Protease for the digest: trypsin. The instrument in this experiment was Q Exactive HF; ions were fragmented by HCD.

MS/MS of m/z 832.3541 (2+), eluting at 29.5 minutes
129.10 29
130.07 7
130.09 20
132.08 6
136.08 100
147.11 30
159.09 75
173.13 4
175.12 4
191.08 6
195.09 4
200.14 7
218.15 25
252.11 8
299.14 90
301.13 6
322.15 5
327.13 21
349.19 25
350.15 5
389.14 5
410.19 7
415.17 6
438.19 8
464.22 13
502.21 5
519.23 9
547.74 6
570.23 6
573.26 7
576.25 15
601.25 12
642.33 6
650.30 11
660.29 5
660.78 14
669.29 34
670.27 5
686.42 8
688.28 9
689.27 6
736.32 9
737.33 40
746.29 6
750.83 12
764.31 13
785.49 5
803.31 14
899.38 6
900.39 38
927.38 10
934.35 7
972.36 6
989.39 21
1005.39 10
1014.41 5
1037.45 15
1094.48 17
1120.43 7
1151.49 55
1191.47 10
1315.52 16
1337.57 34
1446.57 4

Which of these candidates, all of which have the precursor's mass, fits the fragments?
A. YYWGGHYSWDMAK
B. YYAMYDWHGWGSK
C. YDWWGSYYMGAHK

Chosen: A (YYWGGHYSWDMAK).

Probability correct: 0.99
Assignments: 129.10 -> y1-H2O | 130.09 -> y1-NH3 | 136.08 -> imm. Y | 147.11 -> y1 | 159.09 -> imm. W | 195.09 -> internal GH | 200.14 -> y2-H2O | 218.15 -> y2 | 252.11 -> internal GGH | 299.14 -> a2 | 301.13 -> internal HY | 322.15 -> internal YW-CO | 327.13 -> b2 | 349.19 -> y3 | 350.15 -> internal YW | 389.14 -> internal SWD | 415.17 -> internal GGHY | 438.19 -> internal WGGH | 464.22 -> y4 | 519.23 -> y8^2 | 547.74 -> y9^2 | 570.23 -> b4 | 576.25 -> y10^2 | 650.30 -> y5 | 660.29 -> y11-H2O^2 | 660.78 -> y11-NH3^2 | 669.29 -> y11^2 | 736.32 -> a6 | 737.33 -> y6 | 750.83 -> y12^2 | 764.31 -> b6 | 899.38 -> a7 | 900.39 -> y7 | 927.38 -> b7 | 1014.41 -> b8 | 1037.45 -> y8 | 1094.48 -> y9 | 1151.49 -> y10 | 1315.52 -> b10 | 1337.57 -> y11 | 1446.57 -> b11